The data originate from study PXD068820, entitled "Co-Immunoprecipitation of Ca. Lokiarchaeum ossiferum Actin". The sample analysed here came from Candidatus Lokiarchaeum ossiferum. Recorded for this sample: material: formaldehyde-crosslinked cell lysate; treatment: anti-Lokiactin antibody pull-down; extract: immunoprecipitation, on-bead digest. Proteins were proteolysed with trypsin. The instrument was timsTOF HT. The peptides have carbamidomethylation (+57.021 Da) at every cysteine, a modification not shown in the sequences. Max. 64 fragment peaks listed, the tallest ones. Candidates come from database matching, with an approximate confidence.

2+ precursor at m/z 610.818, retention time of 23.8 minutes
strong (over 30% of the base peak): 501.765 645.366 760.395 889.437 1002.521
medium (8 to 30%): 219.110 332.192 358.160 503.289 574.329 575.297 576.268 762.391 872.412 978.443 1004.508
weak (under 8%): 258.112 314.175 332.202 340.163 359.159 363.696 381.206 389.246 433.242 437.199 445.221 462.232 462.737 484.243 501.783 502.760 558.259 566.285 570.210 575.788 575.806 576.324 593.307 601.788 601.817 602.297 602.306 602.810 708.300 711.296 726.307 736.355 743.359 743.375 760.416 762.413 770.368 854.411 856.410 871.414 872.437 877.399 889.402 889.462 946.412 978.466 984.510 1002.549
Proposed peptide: AFLEDAANNKK
P(correct): 99%
PTMs: none
Molecular formula: C53H85N15O18
Calculated mass: 1219.6197 Da
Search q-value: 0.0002
Protein match: Phosphoserine phosphatase (NEF87_004048, A0ABY6HWM6)
Position in protein: 391-401
Neutral mass: 1219.621 Da
Residues the ladder does not order: none
Matched peaks:
ion	m/z
y3+	389.246
y4+	503.289
y5+	574.329
y6+	645.366
y7+	760.395
y8+	889.437
y8++	445.221
y9+	1002.521
y9++	501.765
y10++	575.297
b2+	219.110
b3+	332.202
b5+	576.268
b9+	946.412
y7-NH3+	743.375
y8-H2O+	871.414
y8-NH3+	872.412
y9-H2O+	984.510
y10-H2O++	566.285
b5-H2O+	558.259
precursor-H2O++	601.817
precursor-NH3++	602.306
LED internal	358.160
precursor-NH3++ isotope	602.810